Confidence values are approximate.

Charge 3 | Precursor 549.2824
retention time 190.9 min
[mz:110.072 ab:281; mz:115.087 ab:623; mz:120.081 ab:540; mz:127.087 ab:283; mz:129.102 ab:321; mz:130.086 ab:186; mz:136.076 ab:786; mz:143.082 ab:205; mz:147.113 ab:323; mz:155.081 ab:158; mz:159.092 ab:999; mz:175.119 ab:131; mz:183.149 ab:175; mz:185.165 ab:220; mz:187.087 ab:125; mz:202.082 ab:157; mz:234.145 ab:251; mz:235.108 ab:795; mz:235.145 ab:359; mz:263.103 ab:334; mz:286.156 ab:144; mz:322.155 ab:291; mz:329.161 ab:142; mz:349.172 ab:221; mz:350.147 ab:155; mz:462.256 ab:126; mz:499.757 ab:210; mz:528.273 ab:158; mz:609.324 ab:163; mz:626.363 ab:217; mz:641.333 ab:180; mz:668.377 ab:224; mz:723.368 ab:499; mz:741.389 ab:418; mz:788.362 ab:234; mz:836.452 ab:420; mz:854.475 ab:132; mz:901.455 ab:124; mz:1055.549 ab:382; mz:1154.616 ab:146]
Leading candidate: (+43.01)-VWYVSNIDGTHIAK
Chance of being right: 0.99
Theoretical neutral mass: 1644.8260 Da
Precursor error: -0.4 ppm
Matched intensity: 46%
Cleavages seen: 8 of 13
Protein: Glucose-6-phosphate isomerase (GPI, P06744)
Species: Homo sapiens
Neutral mass: 1644.825 Da
Ion assignments: 110.07 (imm. H) | 115.09 (a1+) | 129.10 (y1-H2O+) | 130.09 (y1-NH3+) | 136.08 (imm. Y) | 143.08 (b1+) | 147.11 (y1+) | 159.09 (imm. W) | 202.08 (int. SN) | 329.16 (b2+) | 528.27 (y10++) | 626.36 (y6+) | 741.39 (y7+) | 854.48 (y8+) | 1055.55 (y10+) | 1154.62 (y11+)
Another precursor seems to contribute: DFINFISDK, 2+, precursor 549.78. Ions: 263.10 (b2+) | 349.17 (y3+) | 462.26 (y4+) | 609.32 (y5+) | 723.37 (y6+) | 836.45 (y7+)

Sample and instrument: The specimen is from Homo sapiens. Conditions of this sample: material: cell line; strain: SNU119. Digested with trypsin. Ion dissociation was performed by HCD.